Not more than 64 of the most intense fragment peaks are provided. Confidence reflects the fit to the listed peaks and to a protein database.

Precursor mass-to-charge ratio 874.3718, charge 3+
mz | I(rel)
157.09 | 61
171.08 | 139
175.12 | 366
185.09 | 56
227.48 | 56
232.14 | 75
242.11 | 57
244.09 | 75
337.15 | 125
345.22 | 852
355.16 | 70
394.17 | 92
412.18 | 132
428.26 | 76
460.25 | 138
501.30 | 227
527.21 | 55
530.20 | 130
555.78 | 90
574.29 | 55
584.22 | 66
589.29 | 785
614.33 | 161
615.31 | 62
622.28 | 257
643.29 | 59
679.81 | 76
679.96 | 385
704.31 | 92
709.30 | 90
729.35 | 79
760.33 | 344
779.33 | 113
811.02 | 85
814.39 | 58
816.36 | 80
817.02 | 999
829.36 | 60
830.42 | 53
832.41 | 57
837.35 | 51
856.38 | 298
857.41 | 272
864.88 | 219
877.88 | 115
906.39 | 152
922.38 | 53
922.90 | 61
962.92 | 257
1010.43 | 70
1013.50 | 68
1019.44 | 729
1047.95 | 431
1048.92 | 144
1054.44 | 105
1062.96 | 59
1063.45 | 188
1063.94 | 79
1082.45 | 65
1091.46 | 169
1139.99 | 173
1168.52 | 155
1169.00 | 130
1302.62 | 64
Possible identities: {"GDP[Oxidation]GPSGP[Oxidation]P[Oxidation]GPP[Oxidation]GEDGERGDDGEVGPR": "moderate, 70%"}
Neutral mass: 2620.094 Da
Ions assigned:
175.12,y1+
242.11,internal GPS
412.18,internal P[Oxidation]GPSG
428.26,y4+
527.21,b6+
614.33,y6+
622.28,y12++
679.81,y13++
729.35,y7+
779.33,y24+++
817.02,y25+++
829.36,y16++
877.88,y17++
906.39,y18++
962.92,y19++
1010.43,y20-H2O++
1019.44,y20++
1047.95,y21++
1082.45,y22-H2O++
1091.46,y22++
1139.99,y23++
1168.52,y24++

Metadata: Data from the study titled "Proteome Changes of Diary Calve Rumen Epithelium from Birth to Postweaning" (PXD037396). The sample is from Bos taurus. Experimental condition: strain: Holstein; material: rumen epithelium. Cleaved with trypsin. Run on Q Exactive HF, fragmented with HCD.